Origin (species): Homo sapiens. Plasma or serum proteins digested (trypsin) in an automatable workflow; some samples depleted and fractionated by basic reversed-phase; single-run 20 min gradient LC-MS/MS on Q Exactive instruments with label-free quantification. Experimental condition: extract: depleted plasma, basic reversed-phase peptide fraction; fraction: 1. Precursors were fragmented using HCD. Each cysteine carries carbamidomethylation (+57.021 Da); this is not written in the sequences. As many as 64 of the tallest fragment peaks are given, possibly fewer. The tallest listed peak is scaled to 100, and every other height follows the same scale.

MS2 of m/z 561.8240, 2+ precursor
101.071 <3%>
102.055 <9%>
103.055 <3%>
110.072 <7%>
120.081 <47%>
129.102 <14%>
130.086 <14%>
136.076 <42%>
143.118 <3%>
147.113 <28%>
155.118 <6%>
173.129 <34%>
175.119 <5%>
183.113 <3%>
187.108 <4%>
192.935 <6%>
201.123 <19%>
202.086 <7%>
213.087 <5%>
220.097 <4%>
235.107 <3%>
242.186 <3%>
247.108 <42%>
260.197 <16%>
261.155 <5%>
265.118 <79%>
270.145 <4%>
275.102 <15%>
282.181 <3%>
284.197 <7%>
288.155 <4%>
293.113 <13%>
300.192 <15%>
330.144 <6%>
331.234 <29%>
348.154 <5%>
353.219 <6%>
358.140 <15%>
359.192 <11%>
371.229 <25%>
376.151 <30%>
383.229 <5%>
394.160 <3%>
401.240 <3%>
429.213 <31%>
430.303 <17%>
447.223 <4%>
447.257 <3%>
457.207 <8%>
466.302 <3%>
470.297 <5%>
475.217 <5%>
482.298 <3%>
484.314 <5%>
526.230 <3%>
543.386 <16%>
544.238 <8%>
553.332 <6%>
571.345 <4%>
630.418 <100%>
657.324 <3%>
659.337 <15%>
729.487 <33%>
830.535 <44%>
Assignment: EYTVSLVAIK (99%)
PTMs: none
Calculated monoisotopic mass: 1121.6332 Da
Share of listed intensity explained: 68%
Precursor neutral mass: 1121.633 Da
Fragment assignments:
  102.055 a1+
  129.102 y1-H2O+
  130.086 y1-NH3+
  136.076 imm(Y)
  147.113 y1+
  173.129 internal TV-CO
  183.113 internal TV-H2O
  187.108 internal VS
  201.123 internal TV
  242.186 y2-H2O+
  260.197 y2+
  265.118 a2+
  270.145 internal TVS-H2O
  275.102 b2-H2O+
  282.181 internal VSL-H2O
  284.197 internal LVA
  288.155 internal TVS
  293.113 b2+
  300.192 internal VSL
  331.234 y3+
  371.229 internal SLVA
  376.151 b3-H2O+
  394.160 b3+
  401.240 internal TVSL
  430.303 y4+
  475.217 b4-H2O+
  543.386 y5+
  630.418 y6+
  729.487 y7+
  830.535 y8+